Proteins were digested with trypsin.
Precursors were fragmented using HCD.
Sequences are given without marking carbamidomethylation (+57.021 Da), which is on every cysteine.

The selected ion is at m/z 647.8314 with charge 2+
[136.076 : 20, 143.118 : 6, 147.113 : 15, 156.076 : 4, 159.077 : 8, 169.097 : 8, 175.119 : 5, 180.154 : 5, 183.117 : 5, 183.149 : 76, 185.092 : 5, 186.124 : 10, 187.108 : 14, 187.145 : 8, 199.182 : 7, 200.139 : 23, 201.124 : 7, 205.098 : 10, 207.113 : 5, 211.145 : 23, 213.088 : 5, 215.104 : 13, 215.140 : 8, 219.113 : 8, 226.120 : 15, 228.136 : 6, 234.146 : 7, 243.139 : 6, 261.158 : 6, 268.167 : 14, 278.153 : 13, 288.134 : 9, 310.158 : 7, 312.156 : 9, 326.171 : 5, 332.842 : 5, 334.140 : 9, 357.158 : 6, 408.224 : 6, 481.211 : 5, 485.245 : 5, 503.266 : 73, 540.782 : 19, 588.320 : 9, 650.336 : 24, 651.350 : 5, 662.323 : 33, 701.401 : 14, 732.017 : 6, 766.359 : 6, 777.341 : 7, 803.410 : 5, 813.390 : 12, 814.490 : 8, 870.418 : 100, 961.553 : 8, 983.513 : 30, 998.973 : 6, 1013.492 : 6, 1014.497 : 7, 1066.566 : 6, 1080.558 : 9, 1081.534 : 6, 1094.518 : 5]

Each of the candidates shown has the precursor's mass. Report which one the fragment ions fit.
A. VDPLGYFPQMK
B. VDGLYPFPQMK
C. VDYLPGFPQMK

Answer: A
Matched b and y ions: 10 for A, 7 for B and 7 for C.

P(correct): 0.99
Identified fragments:
mz,ion
147.11,y1
278.15,y2
503.27,y4
650.34,y5
870.42,y7
983.51,y8
1080.56,y9
540.78,y9++
215.10,b2
312.16,b3
187.11,a2
183.15,int(PL-CO)
185.09,int(DP-CO)
211.15,int(PL)
213.09,int(DP)
226.12,int(PQ)
268.17,int(PLG)
326.17,int(DPL)
357.16,int(PQM)
136.08,imm(Y)